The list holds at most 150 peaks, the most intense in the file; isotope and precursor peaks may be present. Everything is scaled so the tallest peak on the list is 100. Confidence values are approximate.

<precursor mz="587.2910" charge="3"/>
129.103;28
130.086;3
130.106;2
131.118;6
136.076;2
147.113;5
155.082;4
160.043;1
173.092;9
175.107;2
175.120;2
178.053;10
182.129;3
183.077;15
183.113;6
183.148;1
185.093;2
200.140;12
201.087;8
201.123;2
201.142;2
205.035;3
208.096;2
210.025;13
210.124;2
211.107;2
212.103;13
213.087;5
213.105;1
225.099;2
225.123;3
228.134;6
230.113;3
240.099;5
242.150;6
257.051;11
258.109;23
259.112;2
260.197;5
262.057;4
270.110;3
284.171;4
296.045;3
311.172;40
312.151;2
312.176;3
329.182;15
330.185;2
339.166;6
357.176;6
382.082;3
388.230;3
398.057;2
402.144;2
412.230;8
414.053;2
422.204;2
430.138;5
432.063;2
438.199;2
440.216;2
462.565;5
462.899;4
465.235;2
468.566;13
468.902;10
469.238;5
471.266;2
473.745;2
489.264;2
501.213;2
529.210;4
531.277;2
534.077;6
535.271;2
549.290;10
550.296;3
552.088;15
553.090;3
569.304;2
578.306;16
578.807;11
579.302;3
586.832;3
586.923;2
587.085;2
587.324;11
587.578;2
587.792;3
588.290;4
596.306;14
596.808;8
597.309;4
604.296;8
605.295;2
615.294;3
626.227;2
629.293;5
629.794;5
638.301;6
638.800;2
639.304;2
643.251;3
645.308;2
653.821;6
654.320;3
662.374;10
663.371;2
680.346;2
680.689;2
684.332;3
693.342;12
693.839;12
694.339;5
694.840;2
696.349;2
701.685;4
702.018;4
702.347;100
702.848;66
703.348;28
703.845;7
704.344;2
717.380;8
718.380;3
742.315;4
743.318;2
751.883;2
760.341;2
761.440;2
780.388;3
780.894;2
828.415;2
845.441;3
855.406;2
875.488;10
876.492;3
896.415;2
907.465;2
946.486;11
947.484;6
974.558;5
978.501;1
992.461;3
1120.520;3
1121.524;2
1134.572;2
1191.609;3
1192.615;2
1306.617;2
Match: EAGVPDGC(cam)VNVIHGAHK
Estimated confidence: 0.99
Elemental formula: C74H118N24O24S | Explained intensity: 51% | Bond coverage: 13 of 16 | Protein match: Probable methylmalonate-semialdehyde/malonate-semialdehyde dehydrogenase [acylating], mitochondrial (WBGene00108100, A0A2A6CZ33) | Position in protein: 213-229 | Protein's organism: Pristionchus pacificus
Fragment matches:
| m/z | ion |
|---|---|
| 702.35 | y13^2 |
| 702.85 | y13^2+i |
| 129.10 | y1-H2O |
| 703.35 | y13^2+2i |
| 258.11 | b3 |
| 183.08 | b2-H2O |
| 596.31 | y11^2 |
| 693.84 | y13-NH3^2 |
| 693.34 | y13-H2O^2 |
| 662.37 | y6 |
| 875.49 | y8 |
| 549.29 | y5 |
| 173.09 | a2 |
| 596.81 | y11^2+i |
| 412.23 | y4 |
| 201.09 | b2 |
| 703.85 | y13^2+3i |
| 653.82 | y12^2 |
| 357.18 | b4 |
| 339.17 | b4-H2O |
| 430.14 | int(PDGC(cam)) |
| 213.09 | int(PD) |
| 694.34 | y13-NH3^2+i |
| 147.11 | y1 |
| 240.10 | b3-H2O |
| 974.56 | y9 |
| 284.17 | y2 |
| 529.21 | int(PDGC(cam)V) |
| 597.31 | y11^2+2i |
| 876.49 | y8+i |
| 270.11 | int(PDG) |
| 230.11 | a3 |
| 654.32 | y12^2+i |
| 550.30 | y5+i |
| 130.09 | y1-NH3 |
| 1191.61 | y11 |
| 643.25 | int(PDGC(cam)VN) |
| 780.39 | y15^2 |
| 761.44 | y7 |
| 185.09 | int(PD-CO) |
| 259.11 | b3+i |
| 780.89 | y15^2+i |
| 694.84 | y13-NH3^2+2i |
| 130.11 | y1-H2O+i |
| 1192.62 | y11+i |
| 645.31 | y12-NH3^2 |
| 751.88 | y14^2 |
Likely interfering peptide: QVTQIDNDLK, 2+, precursor 587.31. Ions: b2 228.13, y2 260.20, b3 329.18, y4 489.26, y5 604.30, y6 717.38, y7 845.44, y8 946.49

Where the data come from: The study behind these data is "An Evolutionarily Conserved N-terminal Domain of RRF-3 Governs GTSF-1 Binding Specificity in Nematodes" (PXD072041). Species listed for the study: Caenorhabditis briggsae and Pristionchus pacificus. Experimental condition: material: whole animals (gravid adults); genotype: wild type; treatment: IgG control (rabbit IgG); time: adult; extract: immunoprecipitation. Digested with trypsin. Note that the data were acquired on Q Exactive Plus with HCD fragmentation.